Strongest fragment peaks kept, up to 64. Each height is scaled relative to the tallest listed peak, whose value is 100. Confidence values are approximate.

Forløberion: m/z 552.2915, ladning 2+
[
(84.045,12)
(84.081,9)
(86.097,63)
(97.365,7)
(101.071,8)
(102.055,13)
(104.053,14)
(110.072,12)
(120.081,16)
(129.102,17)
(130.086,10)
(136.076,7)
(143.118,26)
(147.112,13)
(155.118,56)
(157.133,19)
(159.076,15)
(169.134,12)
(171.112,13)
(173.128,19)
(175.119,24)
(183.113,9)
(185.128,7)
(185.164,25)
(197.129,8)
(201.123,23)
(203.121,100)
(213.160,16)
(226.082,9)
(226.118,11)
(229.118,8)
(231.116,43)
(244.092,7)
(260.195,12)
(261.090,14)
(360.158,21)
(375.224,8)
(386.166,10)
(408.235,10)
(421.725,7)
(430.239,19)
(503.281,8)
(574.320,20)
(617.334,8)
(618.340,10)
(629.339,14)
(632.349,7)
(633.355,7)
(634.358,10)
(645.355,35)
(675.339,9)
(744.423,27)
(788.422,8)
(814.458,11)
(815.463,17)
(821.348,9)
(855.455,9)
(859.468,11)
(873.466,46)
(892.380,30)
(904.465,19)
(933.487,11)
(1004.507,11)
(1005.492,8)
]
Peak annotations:
  203.121 a2
  86.097 L/I immonium
  873.466 y8
  231.116 b2
  645.355 y6
  744.423 y7
  143.118 internal-VA-CO
  201.123 internal-EV-CO
  360.158 b3
  574.320 y5
  129.102 y1-H2O
  104.053 M immonium
  261.090 internal-ME
  171.112 internal-VA
  147.112 y1
  102.055 E immonium
  84.045 E-H2O immonium
  260.195 y2
  1004.507 y9
  386.166 internal-AAQD
  130.086 y1-NH3
  855.455 y8-H2O
  84.081 K-NH3 immonium
  375.224 y3
  503.281 y4
  229.118 internal-EV
  101.071 Q immonium
  244.092 internal-QD
Putative peptide: VMEVAAQDIK (confident)
Mods: none | Formula: C47H82N12O16S | Theoretical neutral mass: 1102.5692 Da | Precursor error: -0.7 ppm | Matched intensity: 55% | Bond coverage: 9 of 9 | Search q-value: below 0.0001 | Observed mass: 1102.568 Da | Residues whose order the peaks leave open: none

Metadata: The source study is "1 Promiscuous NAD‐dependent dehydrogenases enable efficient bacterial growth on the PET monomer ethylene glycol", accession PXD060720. The sample was prepared from Paracoccus denitrificans SD1. Sample details: material: cells. Peptides were generated by digestion with trypsin. For these measurements the instrument was Orbitrap Exploris 480 and fragmentation was done by HCD.